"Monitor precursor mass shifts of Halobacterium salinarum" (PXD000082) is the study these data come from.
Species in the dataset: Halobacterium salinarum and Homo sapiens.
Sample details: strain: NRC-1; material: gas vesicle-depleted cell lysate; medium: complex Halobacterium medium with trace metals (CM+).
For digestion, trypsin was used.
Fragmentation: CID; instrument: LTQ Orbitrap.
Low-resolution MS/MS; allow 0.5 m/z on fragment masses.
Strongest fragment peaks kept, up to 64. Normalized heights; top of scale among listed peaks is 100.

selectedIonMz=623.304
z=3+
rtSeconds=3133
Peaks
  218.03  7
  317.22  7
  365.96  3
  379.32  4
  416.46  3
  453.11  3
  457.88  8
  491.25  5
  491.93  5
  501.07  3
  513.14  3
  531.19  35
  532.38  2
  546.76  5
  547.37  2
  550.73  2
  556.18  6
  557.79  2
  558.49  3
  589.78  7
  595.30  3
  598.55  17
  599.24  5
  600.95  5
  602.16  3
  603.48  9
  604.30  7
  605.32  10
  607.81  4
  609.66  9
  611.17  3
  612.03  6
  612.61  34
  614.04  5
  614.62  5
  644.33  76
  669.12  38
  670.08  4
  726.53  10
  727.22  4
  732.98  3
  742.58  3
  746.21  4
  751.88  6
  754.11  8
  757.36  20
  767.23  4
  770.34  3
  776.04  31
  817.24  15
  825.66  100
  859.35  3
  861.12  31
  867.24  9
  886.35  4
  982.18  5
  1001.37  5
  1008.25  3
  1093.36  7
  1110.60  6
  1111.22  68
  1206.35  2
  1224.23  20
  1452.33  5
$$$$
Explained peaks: 218.03 y2+ | 317.22 y3+ | 531.19 y5+ | 644.33 y6+ | 757.36 y7+ | 379.32 y7++ | 886.35 y8+ | 1001.37 y9+ | 557.79 y10++ | 751.88 y14++ | 365.96 b3+ | 453.11 b4+ | 754.11 b7+ | 867.24 b8+ | 982.18 b9+ | 1111.22 b10+ | 556.18 b10++ | 1224.23 b11+ | 612.61 b11++ | 669.12 b12++ | 726.53 b13++ | 776.04 b14++ | 825.66 b15++ | 861.12 b16++ | 513.14 y5-H2O+ | 1093.36 b10-H2O+ | 1206.35 b11-H2O+ | 603.48 b11-H2O++ | 767.23 b14-H2O++ | 817.24 y15++ or b15-H2O++ | 532.38 y5+ M+1
Candidate sequences:
  YAMSGDELDEILDVVAK, probability 0.99
Chemical formula: C81H130N18O30S
Calculated mass: 1866.8921 Da
Matched intensity: 78%
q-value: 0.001
Protein's organism: Halobacterium salinarum
Neutral mass: 1866.890 Da